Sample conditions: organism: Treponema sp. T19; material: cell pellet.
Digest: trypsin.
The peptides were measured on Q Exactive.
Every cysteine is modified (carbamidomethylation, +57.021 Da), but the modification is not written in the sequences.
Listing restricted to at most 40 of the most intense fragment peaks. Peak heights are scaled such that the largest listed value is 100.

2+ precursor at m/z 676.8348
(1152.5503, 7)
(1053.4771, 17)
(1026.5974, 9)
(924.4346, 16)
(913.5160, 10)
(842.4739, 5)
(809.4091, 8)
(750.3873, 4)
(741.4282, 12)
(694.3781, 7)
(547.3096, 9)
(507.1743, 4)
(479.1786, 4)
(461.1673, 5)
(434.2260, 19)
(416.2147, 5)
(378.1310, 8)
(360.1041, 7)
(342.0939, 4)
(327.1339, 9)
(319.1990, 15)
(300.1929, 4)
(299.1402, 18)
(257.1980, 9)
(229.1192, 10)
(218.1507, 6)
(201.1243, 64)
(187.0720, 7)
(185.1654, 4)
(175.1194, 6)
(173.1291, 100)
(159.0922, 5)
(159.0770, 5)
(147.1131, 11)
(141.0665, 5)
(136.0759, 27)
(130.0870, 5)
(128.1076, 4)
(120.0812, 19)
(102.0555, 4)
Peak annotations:
102.0555 → imm E
120.0812 → imm F
130.0870 → y(1)-NH3+
147.1131 → y(1)+
173.1291 → a(2)+
201.1243 → b(2)+
218.1507 → y(2)+
229.1192 → internal VE
300.1929 → b(3)+
319.1990 → y(3)+
342.0939 → internal EDD-H2O
360.1041 → internal EDD
378.1310 → internal DDF
416.2147 → y(4)-H2O+
434.2260 → y(4)+
507.1743 → internal EDDF
547.3096 → y(5)+
694.3781 → y(6)+
809.4091 → y(7)+
924.4346 → y(8)+
1053.4771 → y(9)+
1152.5503 → y(10)+
Interpretation: SLVEDDFIDTAK, probability 70% / SLVEDDFLDTAK, probability 25%
I/L variants: identical fragment masses.
Precursor neutral mass: 1351.655 Da
Further peaks fit a co-eluting peptide: YYLATPEIVQR, charge 2, m/z 676.87; its peaks: y(1)+ 175.1194, b(2)+ 327.1339, y(6)+ 741.4282, y(7)+ 842.4739, y(8)+ 913.5160, y(9)+ 1026.5974